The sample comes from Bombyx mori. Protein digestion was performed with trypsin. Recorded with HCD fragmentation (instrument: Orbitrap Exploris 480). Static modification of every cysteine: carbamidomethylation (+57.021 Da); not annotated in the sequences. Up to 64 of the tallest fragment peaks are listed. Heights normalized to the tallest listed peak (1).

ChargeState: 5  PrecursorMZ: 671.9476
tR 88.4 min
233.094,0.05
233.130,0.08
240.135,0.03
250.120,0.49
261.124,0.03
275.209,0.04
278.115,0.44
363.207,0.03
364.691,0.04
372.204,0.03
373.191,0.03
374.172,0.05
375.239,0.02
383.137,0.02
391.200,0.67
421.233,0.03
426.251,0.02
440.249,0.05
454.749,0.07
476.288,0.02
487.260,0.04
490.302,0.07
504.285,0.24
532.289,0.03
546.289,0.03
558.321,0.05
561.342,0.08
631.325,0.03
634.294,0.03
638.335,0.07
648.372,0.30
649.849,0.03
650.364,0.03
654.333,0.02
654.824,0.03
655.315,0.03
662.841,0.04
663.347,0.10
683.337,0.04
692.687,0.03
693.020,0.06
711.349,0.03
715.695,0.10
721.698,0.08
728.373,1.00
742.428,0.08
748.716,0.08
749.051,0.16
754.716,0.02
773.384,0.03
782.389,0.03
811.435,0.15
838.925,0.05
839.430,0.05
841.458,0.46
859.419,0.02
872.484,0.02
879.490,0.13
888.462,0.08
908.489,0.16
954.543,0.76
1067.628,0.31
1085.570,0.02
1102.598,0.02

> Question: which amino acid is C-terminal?
K (lysine).

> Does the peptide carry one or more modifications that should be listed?
None.

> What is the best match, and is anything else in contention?
FRVEPLHPDQDQTLVHYSVWPYSASQKK
Assignment confidence: 99%
Other candidates: none

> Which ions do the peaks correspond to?
y2 at 275.209 | y4 at 490.302 | y5 at 561.342 | y6 at 648.372 | y7 at 811.435 | y8 at 908.489 | y8++ at 454.749 | b4 at 532.289 | b6 at 742.428 | b7 at 879.490 | b7++ at 440.249 | b9++ at 546.289 | b13++ at 782.389 | b14++ at 838.925 | b15++ at 888.462 | b16+++ at 638.335 | b17+++ at 692.687 | b18+++ at 721.698 | b19+++ at 754.716 | b6-NH3++ at 363.207 | b13-H2O++ at 773.384 | internal SVW at 373.191 | internal SASQ at 374.172 | b17+++ 13C at 693.020 | b14++ 13C at 839.430

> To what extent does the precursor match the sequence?
Error +6.9 ppm vs. calculated m/z 671.9430.

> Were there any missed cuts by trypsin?
Cleavage was missed after R2 and K27, for a total of 2.

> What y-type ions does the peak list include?
y2, y4, y5, y6, y7 and y8.

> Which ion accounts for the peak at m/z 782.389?
m/z 782.389 corresponds to b13++, i.e. the first 13 residues (FRVEPLHPDQDQT), charge 2+.